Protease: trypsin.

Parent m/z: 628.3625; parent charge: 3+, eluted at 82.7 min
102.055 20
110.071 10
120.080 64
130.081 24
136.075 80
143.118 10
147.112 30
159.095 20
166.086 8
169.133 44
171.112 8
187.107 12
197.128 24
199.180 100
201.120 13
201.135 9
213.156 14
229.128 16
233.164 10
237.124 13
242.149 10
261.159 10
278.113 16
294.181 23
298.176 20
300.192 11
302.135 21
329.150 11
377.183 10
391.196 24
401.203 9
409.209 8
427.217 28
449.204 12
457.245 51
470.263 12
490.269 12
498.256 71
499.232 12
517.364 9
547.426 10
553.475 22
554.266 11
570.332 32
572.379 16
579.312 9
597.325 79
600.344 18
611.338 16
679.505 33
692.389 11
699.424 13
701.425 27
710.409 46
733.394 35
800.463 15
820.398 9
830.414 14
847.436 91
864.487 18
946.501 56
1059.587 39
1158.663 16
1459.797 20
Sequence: LIPVTEAVLVNYIYFK selected as M+1
How sure: fairly high, 90%
Mods: none
Calculated monoisotopic mass: 1881.0652 Da
Backbone bonds with an ion: 10 of 15
Measured neutral mass: 1882.066 Da (M+1 peak)
Stretches of unproven order: L1-V4, T5-A7
Explained peaks: 199.180 [a2]; 847.436 [y6]; 136.075 [imm Y]; 597.325 [int. PVTEAV]; 498.256 [int. PVTEA]; 120.080 [imm F]; 946.501 [y7]; 457.245 [y3]; 169.133 [int. PV-28]; 1059.587 [y8]; 733.394 [y5]; 570.332 [y4]; 147.112 [y1]; 427.217 [int. PVTE]; 197.128 [int. PV]; 391.196 [int. NYI]; 294.181 [y2]; 302.135 [int. TEA]; 102.055 [imm E]; 1459.797 [y12]; 298.176 [int. PVT]; 1158.663 [y9]; 229.128 [y3^2]; 278.113 [int. NY]; 830.414 [y6-17]; 490.269 [int. LVNY]; 377.183 [int. VNY]; 143.118 [int. AV-28]; 401.203 [int. VTEA]; 171.112 [int. AV]